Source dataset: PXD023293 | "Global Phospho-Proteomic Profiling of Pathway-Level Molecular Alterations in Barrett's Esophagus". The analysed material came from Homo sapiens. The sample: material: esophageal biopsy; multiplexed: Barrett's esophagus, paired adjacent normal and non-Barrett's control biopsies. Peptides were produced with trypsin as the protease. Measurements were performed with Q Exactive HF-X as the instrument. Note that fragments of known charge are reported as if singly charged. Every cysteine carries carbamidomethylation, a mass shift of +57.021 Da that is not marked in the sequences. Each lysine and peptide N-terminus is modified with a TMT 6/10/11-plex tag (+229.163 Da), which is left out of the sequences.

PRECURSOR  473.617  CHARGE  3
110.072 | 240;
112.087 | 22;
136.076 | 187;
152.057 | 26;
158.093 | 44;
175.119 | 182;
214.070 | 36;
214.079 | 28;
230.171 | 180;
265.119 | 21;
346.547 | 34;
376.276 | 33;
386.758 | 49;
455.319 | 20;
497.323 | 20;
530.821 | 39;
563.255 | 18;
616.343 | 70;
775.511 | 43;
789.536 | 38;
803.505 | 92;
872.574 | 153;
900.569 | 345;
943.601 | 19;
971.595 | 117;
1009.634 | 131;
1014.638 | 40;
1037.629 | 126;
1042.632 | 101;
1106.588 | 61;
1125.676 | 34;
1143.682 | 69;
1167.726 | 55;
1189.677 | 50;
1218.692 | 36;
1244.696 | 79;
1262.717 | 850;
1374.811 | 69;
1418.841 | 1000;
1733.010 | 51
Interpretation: ESKPAATTR, probability 99%
Chemical formula: C55[13C]8H109N15[15N]2O19; Share of listed intensity explained: 43%; Bonds covered: 6 of 8; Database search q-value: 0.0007; From protein: Mitochondrial inner membrane m-AAA protease component AFG3L2 (AFG3L2, Q9Y4W6); Protein positions: 98-106; Taxon: Homo sapiens; Observed mass: 1417.829 Da
Annotation:
110.072 | 240 ?;
112.087 | 22 immonium R-17;
136.076 | 187 ?;
152.057 | 26 ?;
158.093 | 44 y1-17;
175.119 | 182 y1;
214.070 | 36 ?;
214.079 | 28 ?;
230.171 | 180 intact tag;
265.119 | 21 ?;
346.547 | 34 ?;
376.276 | 33 ?;
386.758 | 49 ?;
455.319 | 20 ?;
497.323 | 20 ?;
530.821 | 39 y8^2;
563.255 | 18 ?;
616.343 | 70 y6;
775.511 | 43 a3;
789.536 | 38 ?;
803.505 | 92 b3;
872.574 | 153 ?;
900.569 | 345 ?;
943.601 | 19 a5;
971.595 | 117 b5;
1009.634 | 131 ?;
1014.638 | 40 a6;
1037.629 | 126 ?;
1042.632 | 101 b6;
1106.588 | 61 ?;
1125.676 | 34 b7-18;
1143.682 | 69 b7;
1167.726 | 55 ?;
1189.677 | 50 ?;
1218.692 | 36 ?;
1244.696 | 79 ?;
1262.717 | 850 ?;
1374.811 | 69 ?;
1418.841 | 1000 prec;
1733.010 | 51 ?